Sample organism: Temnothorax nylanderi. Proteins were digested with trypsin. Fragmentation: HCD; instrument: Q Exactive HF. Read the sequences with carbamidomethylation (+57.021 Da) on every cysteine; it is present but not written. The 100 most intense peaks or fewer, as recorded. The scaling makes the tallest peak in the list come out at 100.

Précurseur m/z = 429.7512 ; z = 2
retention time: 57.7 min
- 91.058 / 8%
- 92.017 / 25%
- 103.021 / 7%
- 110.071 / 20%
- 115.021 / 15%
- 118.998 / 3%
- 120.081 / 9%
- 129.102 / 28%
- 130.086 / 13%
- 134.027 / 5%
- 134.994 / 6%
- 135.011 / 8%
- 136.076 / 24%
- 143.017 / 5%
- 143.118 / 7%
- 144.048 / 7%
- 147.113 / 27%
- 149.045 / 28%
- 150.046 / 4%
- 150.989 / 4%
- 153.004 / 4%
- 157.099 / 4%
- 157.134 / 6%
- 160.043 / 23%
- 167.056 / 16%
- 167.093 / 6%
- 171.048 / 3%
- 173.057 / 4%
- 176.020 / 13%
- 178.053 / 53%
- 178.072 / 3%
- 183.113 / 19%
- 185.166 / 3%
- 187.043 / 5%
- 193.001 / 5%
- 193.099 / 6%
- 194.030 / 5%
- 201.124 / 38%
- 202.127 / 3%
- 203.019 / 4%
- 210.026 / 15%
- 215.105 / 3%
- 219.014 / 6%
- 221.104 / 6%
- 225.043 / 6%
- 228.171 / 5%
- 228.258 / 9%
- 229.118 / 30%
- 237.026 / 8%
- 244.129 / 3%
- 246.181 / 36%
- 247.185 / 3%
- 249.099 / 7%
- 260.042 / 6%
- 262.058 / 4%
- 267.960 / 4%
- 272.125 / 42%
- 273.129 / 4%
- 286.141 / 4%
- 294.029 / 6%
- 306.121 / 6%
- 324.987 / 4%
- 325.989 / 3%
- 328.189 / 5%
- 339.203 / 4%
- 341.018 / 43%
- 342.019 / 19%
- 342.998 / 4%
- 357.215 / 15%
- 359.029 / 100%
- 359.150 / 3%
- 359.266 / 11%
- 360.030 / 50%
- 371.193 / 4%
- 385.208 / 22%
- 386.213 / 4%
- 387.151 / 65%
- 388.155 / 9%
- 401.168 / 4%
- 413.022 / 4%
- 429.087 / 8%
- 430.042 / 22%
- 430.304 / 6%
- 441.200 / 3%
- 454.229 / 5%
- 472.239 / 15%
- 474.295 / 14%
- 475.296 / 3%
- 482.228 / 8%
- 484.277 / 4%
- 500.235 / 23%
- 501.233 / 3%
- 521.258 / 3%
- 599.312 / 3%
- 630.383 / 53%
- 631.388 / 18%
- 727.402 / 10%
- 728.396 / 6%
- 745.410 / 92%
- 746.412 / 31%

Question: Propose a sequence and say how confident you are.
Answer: IDGVDIVK
Confidence: very strong, 98%

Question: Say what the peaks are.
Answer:
y1-18 129.102
y1-17 130.086
y1 147.113
a2 201.124
a2+i 202.127
y2-18 228.171
b2 229.118
y2 246.181
y2+i 247.185
internal DGV 272.125
internal DGV+i 273.129
b3 286.141
internal VDI 328.189
a4 357.215
y3 359.266
b4 385.208
b4+i 386.213
internal DGVD 387.151
internal DGVD+i 388.155
a5 472.239
y4 474.295
y4+i 475.296
b5-18 482.228
b5 500.235
b5+i 501.233
y6 630.383
y6+i 631.388
y7-18 727.402
y7 745.410
y7+i 746.412

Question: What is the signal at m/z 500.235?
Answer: The peak at m/z 500.235 is assigned to b5, which represents the first 5 residues (IDGVD), charge 1+.

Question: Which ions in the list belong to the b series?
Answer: b2, b3, b4 and b5.

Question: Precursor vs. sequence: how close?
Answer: The theoretical value, m/z 429.7502, yields a relative error of +2.3 ppm.